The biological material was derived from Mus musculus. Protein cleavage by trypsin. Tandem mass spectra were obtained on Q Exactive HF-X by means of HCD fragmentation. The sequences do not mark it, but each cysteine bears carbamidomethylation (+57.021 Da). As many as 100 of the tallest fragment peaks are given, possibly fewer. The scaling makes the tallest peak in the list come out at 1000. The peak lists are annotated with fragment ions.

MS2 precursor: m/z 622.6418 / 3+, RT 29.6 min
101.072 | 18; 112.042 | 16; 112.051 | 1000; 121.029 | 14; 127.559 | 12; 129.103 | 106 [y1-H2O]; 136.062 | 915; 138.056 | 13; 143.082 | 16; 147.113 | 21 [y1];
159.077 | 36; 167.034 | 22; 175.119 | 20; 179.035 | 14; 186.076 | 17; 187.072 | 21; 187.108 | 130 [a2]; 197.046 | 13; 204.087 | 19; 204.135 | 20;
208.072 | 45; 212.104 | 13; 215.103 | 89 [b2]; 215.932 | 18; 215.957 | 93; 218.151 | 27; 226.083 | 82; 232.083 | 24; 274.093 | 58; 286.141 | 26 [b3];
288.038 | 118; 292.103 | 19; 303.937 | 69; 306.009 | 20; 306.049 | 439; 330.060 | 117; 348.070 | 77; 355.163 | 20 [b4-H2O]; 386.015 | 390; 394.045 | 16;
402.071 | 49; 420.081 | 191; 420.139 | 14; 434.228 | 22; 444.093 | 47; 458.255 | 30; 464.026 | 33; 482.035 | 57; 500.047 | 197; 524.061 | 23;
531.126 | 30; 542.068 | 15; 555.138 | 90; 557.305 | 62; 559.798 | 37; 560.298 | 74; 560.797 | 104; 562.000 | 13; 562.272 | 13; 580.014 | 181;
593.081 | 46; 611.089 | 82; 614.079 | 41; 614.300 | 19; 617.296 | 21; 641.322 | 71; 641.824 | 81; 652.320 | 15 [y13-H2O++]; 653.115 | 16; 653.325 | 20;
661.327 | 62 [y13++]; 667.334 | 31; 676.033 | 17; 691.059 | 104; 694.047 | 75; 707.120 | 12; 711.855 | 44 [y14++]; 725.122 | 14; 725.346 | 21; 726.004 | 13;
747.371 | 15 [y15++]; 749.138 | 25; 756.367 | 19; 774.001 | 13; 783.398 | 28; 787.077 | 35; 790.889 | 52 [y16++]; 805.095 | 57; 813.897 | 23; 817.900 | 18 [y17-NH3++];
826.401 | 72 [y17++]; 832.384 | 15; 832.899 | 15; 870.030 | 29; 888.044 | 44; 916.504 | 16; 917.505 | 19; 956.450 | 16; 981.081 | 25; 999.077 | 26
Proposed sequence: DVASATPEKAENPAGHGSK
Confidence: 90%
Alternatives: none
Molecular formula: C77H124N24O30; Theoretical neutral mass: 1864.8915 Da; Precursor mass error: +6.5 ppm; Backbone bonds with an ion: 6 of 18; Protein: Polymerase delta-interacting protein 2 (Poldip2, Q91VA6); Taxon: Mus musculus; Observed mass: 1864.904 Da; Residues whose order the peaks leave open: D1-V2, P7-S18